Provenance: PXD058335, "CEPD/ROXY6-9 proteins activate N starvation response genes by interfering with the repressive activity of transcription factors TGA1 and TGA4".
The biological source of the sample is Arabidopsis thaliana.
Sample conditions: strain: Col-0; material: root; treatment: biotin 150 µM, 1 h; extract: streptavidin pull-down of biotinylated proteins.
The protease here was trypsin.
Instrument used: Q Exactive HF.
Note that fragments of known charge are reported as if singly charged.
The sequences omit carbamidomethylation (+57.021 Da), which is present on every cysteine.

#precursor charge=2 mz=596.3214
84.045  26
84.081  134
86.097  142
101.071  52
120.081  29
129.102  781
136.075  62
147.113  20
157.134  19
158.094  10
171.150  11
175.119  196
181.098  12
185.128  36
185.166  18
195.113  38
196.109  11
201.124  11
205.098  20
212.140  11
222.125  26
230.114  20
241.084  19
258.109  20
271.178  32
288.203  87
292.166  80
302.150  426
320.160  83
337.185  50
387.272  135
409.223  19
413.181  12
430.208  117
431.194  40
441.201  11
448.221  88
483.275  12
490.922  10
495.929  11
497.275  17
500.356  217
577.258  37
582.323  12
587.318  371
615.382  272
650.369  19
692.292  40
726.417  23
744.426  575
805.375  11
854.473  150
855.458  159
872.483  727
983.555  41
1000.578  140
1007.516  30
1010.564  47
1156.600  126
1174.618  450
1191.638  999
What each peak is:
m/z 175.119: y1
m/z 288.203: y2
m/z 387.272: y3
m/z 500.356: y4
m/z 615.382: y5
m/z 744.426: y6
m/z 872.483: y7
m/z 1000.578: y8
m/z 320.160: b2
m/z 448.221: b3
m/z 577.258: b4
m/z 692.292: b5
m/z 805.375: b6
m/z 158.094: y1-NH3
m/z 271.178: y2-NH3
m/z 726.417: y6-H2O
m/z 854.473: y7-H2O
m/z 855.458: y7-NH3
m/z 983.555: y8-NH3
m/z 302.150: b2-H2O
m/z 430.208: b3-H2O
m/z 431.194: b3-NH3
m/z 292.166: a2
m/z 587.318: p-H2O 2+
m/z 1191.638: p
m/z 230.114: internal QE-CO
m/z 258.109: internal QE
m/z 84.045: imm(E-H2O)
m/z 84.081: imm(K-NH3)
m/z 86.097: imm(L/I)
m/z 101.071: imm(Q)
m/z 136.075: imm(Y)
Best candidate: [Formyl]-YKQEDIVLR (85%)
Modifications: formylation on the N-terminus; Monoisotopic mass: 1190.6295 Da; Mass error: -1.1 ppm; Share of listed intensity explained: 74%; Backbone bonds with an ion: 8 of 8; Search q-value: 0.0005; Observed mass: 1190.628 Da; Stretches of unproven order: none